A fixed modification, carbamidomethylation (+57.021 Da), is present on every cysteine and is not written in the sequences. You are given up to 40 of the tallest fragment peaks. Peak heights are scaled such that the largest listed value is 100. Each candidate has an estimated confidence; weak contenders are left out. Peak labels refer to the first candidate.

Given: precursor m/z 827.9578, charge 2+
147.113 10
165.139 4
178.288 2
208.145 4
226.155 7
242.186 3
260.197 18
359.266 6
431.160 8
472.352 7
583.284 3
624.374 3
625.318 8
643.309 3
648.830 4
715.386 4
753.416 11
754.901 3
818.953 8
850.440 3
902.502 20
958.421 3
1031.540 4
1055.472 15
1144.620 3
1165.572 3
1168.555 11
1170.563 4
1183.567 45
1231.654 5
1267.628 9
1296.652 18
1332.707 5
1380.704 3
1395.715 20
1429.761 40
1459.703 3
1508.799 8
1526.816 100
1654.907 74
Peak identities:
147.113 → y1
208.145 → b2-H2O
226.155 → b2
242.186 → y2-H2O
260.197 → y2
359.266 → y3
431.160 → int. PSMD
472.352 → y4
583.284 → b11-H2O 2+
624.374 → b6
625.318 → int. PPTSLE
643.309 → int. PSMDIV
648.830 → b12 2+
715.386 → y13 2+
753.416 → b7
754.901 → b14 2+
818.953 → parent-H2O 2+
902.502 → y8
1031.540 → y9
1144.620 → y10
1183.567 → b11
1231.654 → y11
1296.652 → b12
1332.707 → y12
1395.715 → b13
1429.761 → y13
1508.799 → b14
1526.816 → y14
1654.907 → parent
Best hit: KPPTSLEPSMDIVLK
Est. probability: 0.99
Competing matches: -
Precursor error: -0.1 ppm
Explained intensity: 88%
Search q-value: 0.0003
Organism: Mus musculus
Observed mass: 1653.901 Da
Stretches of unproven order: P8-D11

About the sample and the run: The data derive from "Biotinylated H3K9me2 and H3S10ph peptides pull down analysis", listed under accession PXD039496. Sample from Mus musculus. Experimental condition: strain: EGFP-SSC cell line; material: spermatogonial stem cell lysate; treatment: H3S10ph peptide bait; time: 48 h differentiation co-culture; extract: biotin-streptavidin peptide pull-down, on-bead digest. The protease here was trypsin. Instrument: Orbitrap Fusion Lumos. Charge deconvolution was applied to those fragments whose charge was readable.